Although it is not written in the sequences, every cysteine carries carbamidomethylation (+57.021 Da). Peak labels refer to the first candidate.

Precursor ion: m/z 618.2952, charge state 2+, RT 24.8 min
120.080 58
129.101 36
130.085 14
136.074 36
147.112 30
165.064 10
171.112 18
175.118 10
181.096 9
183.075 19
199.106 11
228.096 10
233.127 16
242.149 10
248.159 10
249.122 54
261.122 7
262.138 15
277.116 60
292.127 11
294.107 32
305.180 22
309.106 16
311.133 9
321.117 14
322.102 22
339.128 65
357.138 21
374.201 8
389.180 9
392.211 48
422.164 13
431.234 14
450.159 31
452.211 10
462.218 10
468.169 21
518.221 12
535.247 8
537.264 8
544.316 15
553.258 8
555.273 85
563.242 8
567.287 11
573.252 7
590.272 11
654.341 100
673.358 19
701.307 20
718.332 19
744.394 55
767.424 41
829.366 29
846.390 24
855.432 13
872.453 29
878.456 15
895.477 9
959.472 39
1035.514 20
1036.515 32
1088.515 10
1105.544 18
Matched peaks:
- 147.112: y1
- 262.138: y2
- 462.218: y4
- 590.272: y5
- 718.332: y6
- 846.390: y7
- 959.472: y8
- 1088.515: y9
- 277.116: b2
- 129.101: y1-18
- 130.085: y1-17
- 573.252: y5-17
- 701.307: y6-17
- 829.366: y7-17
- 249.122: a2
- 120.080: imm F
Peptide: FEIQQQAEDK (99%)
Mods: none
Elemental formula: C53H82N14O20
Calculated mass: 1234.5830 Da
Error: -5.8 ppm
Matched intensity: 30%
Bond coverage: 8 of 9
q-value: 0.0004
Organism: Flavobacterium johnsoniae
Precursor neutral mass: 1234.576 Da

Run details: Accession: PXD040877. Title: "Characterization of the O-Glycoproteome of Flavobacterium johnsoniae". Species sampled: Flavobacterium johnsoniae UW101. Experimental condition: strain: UW101; material: soluble fraction; extract: SDS-PAGE gel bands, trypsin digest. Proteins were proteolysed with trypsin. Measured on Orbitrap Fusion Lumos.